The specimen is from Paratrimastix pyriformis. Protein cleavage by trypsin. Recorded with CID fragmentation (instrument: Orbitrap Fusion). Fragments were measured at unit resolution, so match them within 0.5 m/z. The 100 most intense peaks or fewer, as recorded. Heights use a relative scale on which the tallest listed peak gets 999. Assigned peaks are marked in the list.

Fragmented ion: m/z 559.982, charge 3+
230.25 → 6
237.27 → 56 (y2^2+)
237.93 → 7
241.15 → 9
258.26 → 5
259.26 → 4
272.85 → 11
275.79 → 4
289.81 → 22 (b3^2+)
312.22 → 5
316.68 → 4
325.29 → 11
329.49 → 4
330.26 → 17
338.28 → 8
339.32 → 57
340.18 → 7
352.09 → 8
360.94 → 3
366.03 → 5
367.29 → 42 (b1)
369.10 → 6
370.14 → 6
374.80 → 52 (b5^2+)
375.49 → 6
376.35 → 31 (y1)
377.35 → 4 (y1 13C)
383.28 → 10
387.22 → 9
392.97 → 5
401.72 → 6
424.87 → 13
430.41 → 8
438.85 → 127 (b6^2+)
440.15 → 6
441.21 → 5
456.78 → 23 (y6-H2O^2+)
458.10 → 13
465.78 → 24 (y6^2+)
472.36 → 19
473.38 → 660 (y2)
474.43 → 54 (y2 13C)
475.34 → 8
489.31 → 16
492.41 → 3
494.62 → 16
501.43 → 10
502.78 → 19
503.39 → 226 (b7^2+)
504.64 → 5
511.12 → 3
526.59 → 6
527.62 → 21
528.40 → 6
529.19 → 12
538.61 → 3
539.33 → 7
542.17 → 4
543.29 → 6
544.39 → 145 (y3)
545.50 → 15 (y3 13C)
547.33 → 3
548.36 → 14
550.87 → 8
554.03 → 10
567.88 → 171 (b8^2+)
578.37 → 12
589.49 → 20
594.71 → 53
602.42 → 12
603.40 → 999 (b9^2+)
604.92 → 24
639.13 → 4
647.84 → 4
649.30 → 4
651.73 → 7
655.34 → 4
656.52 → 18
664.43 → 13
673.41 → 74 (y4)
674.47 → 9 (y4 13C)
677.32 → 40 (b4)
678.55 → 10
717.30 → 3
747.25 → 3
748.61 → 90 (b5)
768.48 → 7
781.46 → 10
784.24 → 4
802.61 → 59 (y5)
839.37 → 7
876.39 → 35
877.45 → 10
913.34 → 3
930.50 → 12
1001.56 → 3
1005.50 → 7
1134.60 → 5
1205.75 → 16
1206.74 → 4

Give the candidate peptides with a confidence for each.
[TMT6plex]-HPNVAQEEAPK[TMT6plex]
Confidence: 99%

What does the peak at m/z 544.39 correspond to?
m/z 544.39, ion y3, the last 3 residues (APK), charge 1+.

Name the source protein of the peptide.
Uncharacterized protein (PAPYR_3925, A0ABQ8UNJ8), residues 114 to 124.